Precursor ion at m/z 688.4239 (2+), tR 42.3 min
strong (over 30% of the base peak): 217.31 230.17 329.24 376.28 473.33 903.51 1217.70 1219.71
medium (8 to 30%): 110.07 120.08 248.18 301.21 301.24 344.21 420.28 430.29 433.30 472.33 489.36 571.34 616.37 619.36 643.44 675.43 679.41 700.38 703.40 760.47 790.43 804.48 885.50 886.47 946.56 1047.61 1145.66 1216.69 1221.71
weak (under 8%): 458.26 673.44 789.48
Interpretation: [TMT6plex]-VTWSSIPK[TMT6plex]
Confidence: confident
Mods: a TMT 6/10/11-plex tag on the N-terminus and a TMT 6/10/11-plex tag on K8; Formula: C59[13C]8H108N12[15N]2O16; Theoretical neutral mass: 1374.8277 Da; Error: +4.0 ppm; Matched intensity: 54%; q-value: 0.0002; Protein: Neural cell adhesion molecule L1-like protein (Chl1, M0RC17); Order taken from the database: none
Marked peaks:
230.17 cleaved tag
301.24 a1
329.24 b1
376.28 y1
430.29 b2
473.33 y2
616.37 b3
673.44 y4
703.40 b4
760.47 y5
790.43 b5
885.50 b6-H2O
903.51 b6
946.56 y6
1047.61 y7

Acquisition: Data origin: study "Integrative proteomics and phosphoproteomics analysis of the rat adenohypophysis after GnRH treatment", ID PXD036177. Organism of origin: Rattus norvegicus. Recorded for this sample: material: adenohypophysis; multiplexed conditions: negative control and GnRH (gonadorelin) treated. Proteolytic enzyme: trypsin. Run on Q Exactive HF, fragmented with HCD.